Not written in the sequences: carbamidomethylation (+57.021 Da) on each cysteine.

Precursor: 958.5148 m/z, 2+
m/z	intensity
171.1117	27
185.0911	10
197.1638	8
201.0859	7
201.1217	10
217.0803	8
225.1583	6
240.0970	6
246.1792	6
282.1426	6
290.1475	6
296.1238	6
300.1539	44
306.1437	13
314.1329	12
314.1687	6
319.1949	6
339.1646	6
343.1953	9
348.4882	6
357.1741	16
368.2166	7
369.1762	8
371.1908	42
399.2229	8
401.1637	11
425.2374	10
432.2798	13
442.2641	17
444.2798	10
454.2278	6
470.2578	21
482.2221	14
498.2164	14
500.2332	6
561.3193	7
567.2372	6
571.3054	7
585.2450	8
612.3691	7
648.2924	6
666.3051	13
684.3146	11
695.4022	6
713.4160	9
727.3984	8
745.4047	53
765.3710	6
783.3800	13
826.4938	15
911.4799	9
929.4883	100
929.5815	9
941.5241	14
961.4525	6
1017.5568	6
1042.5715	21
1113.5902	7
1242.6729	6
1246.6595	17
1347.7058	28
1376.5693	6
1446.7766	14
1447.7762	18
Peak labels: y2 (246.18), y4 (432.28), y5 (561.32), y7 (745.40), y9 (929.49), y10 (1042.57), y12 (1246.66), y13 (1347.71), y14 (1446.78), b2 (171.11), b3 (300.15), b4 (371.19), b5 (470.26), b8 (727.40), y9-H2O (911.48), b3-H2O (282.14), a4 (343.20), a5 (442.26), internal-PS (185.09), internal-EA (201.09), internal-VT (201.12), internal-SE (217.08), internal-PSE-H2O (296.12), internal-TGF (306.14), internal-PSE (314.13), internal-IEA (314.17), internal-PSPS (369.18), internal-EAVV (399.22), internal-SPSE (401.16), internal-PSPSE (498.22), internal-PSESV (500.23), internal-PSPSES (585.25), y14 13C (1447.78)
Possible identities:
#1 GIEAVVTGFLPSPSESVVK - 0.99
Molecular formula: C87H142N20O28; Theoretical neutral mass: 1915.0302 Da; Bonds covered: 13 of 18; Taxon: Flavobacterium johnsoniae

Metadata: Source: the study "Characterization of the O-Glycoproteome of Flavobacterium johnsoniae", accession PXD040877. The origin of the sample is Flavobacterium johnsoniae UW101. The sample: strain: UW101; material: soluble fraction; extract: SDS-PAGE gel bands, trypsin digest. Proteins were proteolysed with trypsin. Spectra from Orbitrap Fusion Lumos.